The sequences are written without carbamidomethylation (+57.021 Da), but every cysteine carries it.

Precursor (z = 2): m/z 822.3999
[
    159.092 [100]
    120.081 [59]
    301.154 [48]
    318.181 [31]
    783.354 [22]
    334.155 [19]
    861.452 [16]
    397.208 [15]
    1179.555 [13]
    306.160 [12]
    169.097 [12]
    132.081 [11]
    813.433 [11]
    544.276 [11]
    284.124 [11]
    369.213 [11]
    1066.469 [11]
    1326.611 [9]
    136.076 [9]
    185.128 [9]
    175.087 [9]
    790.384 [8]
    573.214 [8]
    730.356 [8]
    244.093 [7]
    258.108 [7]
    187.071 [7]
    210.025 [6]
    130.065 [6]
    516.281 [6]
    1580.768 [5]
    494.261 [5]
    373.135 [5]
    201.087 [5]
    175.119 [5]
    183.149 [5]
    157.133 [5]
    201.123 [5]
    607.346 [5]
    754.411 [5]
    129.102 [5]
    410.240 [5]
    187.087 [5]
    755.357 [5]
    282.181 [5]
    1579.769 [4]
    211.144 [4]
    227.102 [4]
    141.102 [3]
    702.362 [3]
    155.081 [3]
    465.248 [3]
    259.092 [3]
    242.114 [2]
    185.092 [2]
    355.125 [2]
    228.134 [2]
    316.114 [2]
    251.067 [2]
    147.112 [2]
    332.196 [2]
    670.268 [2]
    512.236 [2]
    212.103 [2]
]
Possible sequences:
1. AEGGEEPLPEGIFWL (near certain, 99%)
Mods: none; Precursor mass error: -1.6 ppm; Bonds covered: 8 of 14; Source protein: Citrate synthase (PLOB_00007253, A0ABN8QJX9); Termini: one end was not made by the enzyme; Stretches of unproven order: A1-E2, G4-E6, P9-G11, W14-L15
Peak identities:
[
    159.092 [100] immonium W
    120.081 [59] immonium F
    301.154 [48] ?
    318.181 [31] y2
    783.354 [22] b8
    334.155 [19] internal FW
    861.452 [16] y7
    397.208 [15] internal LPEG
    1179.555 [13] b12
    306.160 [12] internal FW-28
    169.097 [12] ?
    132.081 [11] ?
    813.433 [11] ?
    544.276 [11] internal PEGIF
    284.124 [11] internal PEG
    369.213 [11] ?
    1066.469 [11] b11
    1326.611 [9] b13
    136.076 [9] ?
    185.128 [9] ?
    175.087 [9] ?
    790.384 [8] ?
    573.214 [8] b6
    730.356 [8] internal PEGIFW
    244.093 [7] internal EGG
    258.108 [7] b3
    187.071 [7] internal EG
    210.025 [6] ?
    130.065 [6] ?
    516.281 [6] ?
    1580.768 [5] ?
    494.261 [5] internal PLPEG
    373.135 [5] internal EGGE
    201.087 [5] b2
    175.119 [5] ?
    183.149 [5] internal PL-28
    157.133 [5] ?
    201.123 [5] ?
    607.346 [5] internal PLPEGI
    754.411 [5] ?
    129.102 [5] ?
    410.240 [5] ?
    187.087 [5] ?
    755.357 [5] a8
    282.181 [5] ?
    1579.769 [4] ?
    211.144 [4] internal PL
    227.102 [4] internal EP
    141.102 [3] ?
    702.362 [3] ?
    155.081 [3] ?
    465.248 [3] y3
    259.092 [3] internal EE
    242.114 [2] ?
    185.092 [2] ?
    355.125 [2] ?
    228.134 [2] ?
    316.114 [2] internal GEE
    251.067 [2] ?
    147.112 [2] ?
    332.196 [2] ?
    670.268 [2] b7
    512.236 [2] ?
    212.103 [2] ?
]

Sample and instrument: This sample is of Porites lobata origin. Sample details: material: coral fragment; extract: host S9 post-mitochondrial protein fraction, tryptic digest. Proteins were cut into peptides with trypsin. The mass spectrometer used was Q Exactive, with HCD as the fragmentation method.